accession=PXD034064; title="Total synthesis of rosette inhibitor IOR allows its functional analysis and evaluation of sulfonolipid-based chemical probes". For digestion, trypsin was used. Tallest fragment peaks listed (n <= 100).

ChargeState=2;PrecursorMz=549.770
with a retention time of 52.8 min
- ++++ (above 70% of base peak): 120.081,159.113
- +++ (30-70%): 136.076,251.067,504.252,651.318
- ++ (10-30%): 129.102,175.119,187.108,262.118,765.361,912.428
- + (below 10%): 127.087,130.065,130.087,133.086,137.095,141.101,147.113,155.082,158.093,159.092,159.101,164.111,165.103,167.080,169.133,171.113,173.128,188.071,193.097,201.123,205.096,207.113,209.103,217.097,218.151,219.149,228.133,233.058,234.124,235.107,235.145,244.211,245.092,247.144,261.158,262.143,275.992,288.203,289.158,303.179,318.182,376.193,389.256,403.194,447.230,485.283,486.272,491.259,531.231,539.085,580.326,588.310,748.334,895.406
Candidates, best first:
1. SVFNFGASNR 0.99
Modified residues: none; Formula: C48H71N15O15; Theoretical neutral mass: 1097.5254 Da; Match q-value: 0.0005; Observed mass: 1097.525 Da; Order not fixed by the main ion series: S1-V2
Matched peaks: 120.08 [Imm-F], 158.09 [y1-NH3], 159.11 [a2], 175.12 [y1], 187.11 [b2], 205.10 [int(FG)], 219.15 [int(VF-CO)], 234.12 [int(FN-CO)], 247.14 [int(VF)], 262.12 [int(FN)], 289.16 [y2], 376.19 [y3], 447.23 [y4], 504.25 [y5], 651.32 [y6], 748.33 [y7-NH3], 765.36 [y7], 895.41 [y8-NH3], 912.43 [y8]